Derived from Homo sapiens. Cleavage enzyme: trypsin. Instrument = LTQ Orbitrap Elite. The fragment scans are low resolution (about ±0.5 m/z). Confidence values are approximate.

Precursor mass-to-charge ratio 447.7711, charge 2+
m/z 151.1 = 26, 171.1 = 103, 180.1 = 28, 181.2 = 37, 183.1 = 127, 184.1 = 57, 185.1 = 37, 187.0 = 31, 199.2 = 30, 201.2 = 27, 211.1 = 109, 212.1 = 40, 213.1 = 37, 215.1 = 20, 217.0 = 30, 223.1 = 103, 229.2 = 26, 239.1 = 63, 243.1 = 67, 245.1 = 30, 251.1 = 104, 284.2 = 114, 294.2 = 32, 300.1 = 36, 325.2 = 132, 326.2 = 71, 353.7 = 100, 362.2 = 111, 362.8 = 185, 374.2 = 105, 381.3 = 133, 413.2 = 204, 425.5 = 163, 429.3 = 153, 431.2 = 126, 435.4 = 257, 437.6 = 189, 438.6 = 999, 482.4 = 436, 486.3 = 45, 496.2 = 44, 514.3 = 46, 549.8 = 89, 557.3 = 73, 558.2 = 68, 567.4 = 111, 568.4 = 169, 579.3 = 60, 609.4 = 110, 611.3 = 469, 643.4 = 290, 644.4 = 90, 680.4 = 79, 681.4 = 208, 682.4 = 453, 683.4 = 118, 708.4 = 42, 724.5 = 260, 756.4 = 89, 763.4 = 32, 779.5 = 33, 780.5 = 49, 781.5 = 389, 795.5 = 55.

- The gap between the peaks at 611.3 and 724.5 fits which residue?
  The distance between the peaks is 113.2, which fits the residue mass of leucine or isoleucine (L/I), 113.1.

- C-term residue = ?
  That is arginine (R).

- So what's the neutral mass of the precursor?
  893.528 Da, found by subtracting 1.00728 from the m/z and multiplying the difference by 2.

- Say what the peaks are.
  - 181.2: y1
- 294.2: y2
- 381.3: y3
- 482.4: y4
- 611.3: y5
- 724.5: y6
- 362.8: y6++
- 781.5: y7
- 171.1: b2
- 284.2: b3
- 413.2: b4
- 514.3: b5
- 763.4: y7-H2O
- 496.2: b5-H2O
- 486.3: a5
- 438.6: parent-H2O++

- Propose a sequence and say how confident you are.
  {"IGLETSLR[Label:13C(6)]": "very high, 99%"}

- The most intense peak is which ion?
  The peak at m/z 438.6 belongs to parent-H2O++, i.e. the whole peptide after loss of water.

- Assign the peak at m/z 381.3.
  mz=381.3; ion=y3; description=the last 3 residues (SLR), charge 1+

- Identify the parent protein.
  RuvB-like 2 (RUVBL2, Q9Y230), residues 393 to 400.

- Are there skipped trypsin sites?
  None.